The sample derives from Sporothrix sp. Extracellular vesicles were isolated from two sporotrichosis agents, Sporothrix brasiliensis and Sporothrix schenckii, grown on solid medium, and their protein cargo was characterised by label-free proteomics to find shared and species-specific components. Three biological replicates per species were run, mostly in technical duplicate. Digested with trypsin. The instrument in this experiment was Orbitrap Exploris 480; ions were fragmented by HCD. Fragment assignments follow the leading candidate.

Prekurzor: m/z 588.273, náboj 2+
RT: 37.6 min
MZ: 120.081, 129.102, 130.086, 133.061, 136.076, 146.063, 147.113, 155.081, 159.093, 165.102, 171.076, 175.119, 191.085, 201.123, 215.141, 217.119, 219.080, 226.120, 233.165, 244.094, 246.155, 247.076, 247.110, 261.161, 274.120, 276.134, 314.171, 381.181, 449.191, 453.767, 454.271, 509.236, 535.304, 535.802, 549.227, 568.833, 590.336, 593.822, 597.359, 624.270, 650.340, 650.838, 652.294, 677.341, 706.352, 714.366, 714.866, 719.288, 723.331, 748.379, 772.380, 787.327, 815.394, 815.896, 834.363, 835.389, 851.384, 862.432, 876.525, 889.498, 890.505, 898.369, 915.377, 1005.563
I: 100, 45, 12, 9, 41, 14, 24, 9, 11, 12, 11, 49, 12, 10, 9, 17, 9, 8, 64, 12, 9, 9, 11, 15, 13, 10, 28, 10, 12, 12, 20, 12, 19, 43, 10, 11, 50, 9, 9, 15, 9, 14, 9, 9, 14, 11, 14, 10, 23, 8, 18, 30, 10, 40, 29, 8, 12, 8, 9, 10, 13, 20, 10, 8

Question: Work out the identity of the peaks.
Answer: 147.113 [y1 +K], 381.181 [y3 +M(+15.99)S], 509.236 [y4 +Q], 624.270 [y5 +D], 787.327 [y6 +Y], 915.377 [y7 +Q], 261.161 [b2 +LF], 129.102 [y1-H2O], 130.086 [y1-NH3], 217.119 [y2-NH3], 723.331 [y6-CH4SO], 851.384 [y7-CH4SO], 898.369 [y7-NH3], 449.191 [y7-H2O²⁺], 233.165 [a2], 120.081 [Imm-F], 136.076 [Imm-Y]

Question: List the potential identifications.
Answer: LFQYDQM(+15.99)SK [very strong, 99%]

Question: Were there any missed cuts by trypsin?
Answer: Missed cleavages: none.